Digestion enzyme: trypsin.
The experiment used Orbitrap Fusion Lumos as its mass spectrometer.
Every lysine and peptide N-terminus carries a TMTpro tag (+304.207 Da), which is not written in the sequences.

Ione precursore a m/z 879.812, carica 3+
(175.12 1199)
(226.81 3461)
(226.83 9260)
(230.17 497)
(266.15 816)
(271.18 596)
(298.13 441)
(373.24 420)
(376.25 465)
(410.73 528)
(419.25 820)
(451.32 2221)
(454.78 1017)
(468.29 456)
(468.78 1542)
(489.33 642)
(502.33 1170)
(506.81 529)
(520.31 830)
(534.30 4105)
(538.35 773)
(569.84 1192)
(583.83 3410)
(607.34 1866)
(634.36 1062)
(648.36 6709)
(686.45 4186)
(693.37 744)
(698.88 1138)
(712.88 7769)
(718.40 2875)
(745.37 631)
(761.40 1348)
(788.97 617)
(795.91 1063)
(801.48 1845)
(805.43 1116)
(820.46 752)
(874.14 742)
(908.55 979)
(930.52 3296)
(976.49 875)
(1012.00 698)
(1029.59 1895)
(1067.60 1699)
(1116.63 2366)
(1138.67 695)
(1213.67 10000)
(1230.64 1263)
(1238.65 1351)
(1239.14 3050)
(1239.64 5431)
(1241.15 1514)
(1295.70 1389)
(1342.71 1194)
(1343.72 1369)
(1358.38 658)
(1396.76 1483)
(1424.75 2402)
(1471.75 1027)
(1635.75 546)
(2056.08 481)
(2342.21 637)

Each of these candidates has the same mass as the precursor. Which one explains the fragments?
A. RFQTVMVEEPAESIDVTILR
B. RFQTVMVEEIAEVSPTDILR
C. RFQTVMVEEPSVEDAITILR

Which one? C, RFQTVMVEEPSVEDAITILR. Matched b and y ion counts: 17 for A, 14 for B and 23 for C.

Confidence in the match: 99%
Peak assignments: 175.12 -> y1, 271.18 -> y2-NH3, 410.73 -> b4-NH3++, 419.25 -> b4++, 468.78 -> b5++, 502.33 -> y4, 534.30 -> b6++, 583.83 -> b7++, 607.34 -> y11++, 648.36 -> b8++, 686.45 -> y6, 712.88 -> b9++, 761.40 -> b10++, 795.91 -> b11-H2O++, 801.48 -> y7, 820.46 -> b4-NH3, 930.52 -> y8, 976.49 -> b14++, 1012.00 -> b15++, 1029.59 -> y9, 1067.60 -> b6, 1116.63 -> y10, 1213.67 -> y11, 1295.70 -> b8, 1342.71 -> y12, 1343.72 -> y12 M+1, 1396.76 -> a9, 1424.75 -> b9, 1471.75 -> y13